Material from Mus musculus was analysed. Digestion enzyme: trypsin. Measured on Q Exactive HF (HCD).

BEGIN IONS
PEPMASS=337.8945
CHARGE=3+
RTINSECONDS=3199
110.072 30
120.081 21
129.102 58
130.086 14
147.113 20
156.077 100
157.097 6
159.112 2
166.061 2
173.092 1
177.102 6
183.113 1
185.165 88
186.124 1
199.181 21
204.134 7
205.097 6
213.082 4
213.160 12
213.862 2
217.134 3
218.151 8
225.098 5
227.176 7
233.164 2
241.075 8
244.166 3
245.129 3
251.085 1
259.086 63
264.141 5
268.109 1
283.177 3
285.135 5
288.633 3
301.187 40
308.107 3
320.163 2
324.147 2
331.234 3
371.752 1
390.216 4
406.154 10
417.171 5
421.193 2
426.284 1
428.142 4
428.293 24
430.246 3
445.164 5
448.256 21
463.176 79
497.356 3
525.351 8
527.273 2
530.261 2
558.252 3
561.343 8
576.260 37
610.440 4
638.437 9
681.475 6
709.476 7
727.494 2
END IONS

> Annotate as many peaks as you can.
129.102 a2; 130.086 y1-NH3; 147.113 y1; 157.097 b2; 218.151 y2; 244.166 y5^2; 283.177 b6-NH3^2; 331.234 y3; 371.752 y7^2; 426.284 b4; 428.293 y8^2; 497.356 a5; 525.351 b5

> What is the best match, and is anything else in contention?
GVLRVGVLAK (confident)

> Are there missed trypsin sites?
1 in total, after R4.